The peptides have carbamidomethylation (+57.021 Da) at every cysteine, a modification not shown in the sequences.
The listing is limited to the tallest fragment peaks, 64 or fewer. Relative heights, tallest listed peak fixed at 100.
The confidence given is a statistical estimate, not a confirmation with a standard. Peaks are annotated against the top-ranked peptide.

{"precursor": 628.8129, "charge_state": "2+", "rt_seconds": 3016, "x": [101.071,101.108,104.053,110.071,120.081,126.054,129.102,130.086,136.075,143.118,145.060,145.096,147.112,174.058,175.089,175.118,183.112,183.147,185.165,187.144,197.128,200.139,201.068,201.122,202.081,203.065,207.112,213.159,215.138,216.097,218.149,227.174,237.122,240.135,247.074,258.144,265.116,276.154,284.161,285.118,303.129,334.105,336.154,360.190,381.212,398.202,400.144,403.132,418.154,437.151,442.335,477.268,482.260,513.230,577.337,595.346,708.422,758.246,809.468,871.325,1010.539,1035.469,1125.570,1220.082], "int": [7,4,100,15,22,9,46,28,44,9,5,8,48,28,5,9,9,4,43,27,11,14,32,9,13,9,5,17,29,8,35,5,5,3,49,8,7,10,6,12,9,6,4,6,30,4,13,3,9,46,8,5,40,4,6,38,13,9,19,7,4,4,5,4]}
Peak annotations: y1 = 147.112, y2 = 218.149, y3 = 381.212, y4 = 482.260, y5 = 595.346, y6 = 708.422, y7 = 809.468, y9 = 1010.539, y10 = 1125.570, b2 = 247.074, b3 = 334.105, y1-H2O = 129.102, y1-NH3 = 130.086, y2-H2O = 200.139, y2-NH3 = 201.122, y5-H2O = 577.337, internal TI-CO = 187.144, internal TI-H2O = 197.128, internal SN = 202.081, internal DS = 203.065, internal TI = 215.138, internal NT = 216.097, internal IL = 227.174, internal TY-CO = 237.122, internal TY = 265.116, internal SNT-H2O = 285.118, internal SNT = 303.129, internal TYA = 336.154, internal DSNT = 418.154, immonium K = 101.108, immonium M = 104.053, immonium Y = 136.075
Call: MDSNTILTYAK
P(correct): 99%
Runners-up: none found
Mods: none
Precursor error: -0.5 ppm
Bond coverage: 10 of 10
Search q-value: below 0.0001
Protein match: Phosphoglucomutase (HMPREF9195_01812, A0AA87NTH3)
Position in protein: 1-11
Observed mass: 1255.611 Da

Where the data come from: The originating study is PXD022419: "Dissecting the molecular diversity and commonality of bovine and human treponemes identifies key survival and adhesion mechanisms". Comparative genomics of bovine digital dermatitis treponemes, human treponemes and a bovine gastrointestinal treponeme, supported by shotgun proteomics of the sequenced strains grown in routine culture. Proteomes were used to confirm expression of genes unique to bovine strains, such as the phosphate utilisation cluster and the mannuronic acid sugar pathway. Proteins were cut into peptides with trypsin. Instrument = Q Exactive.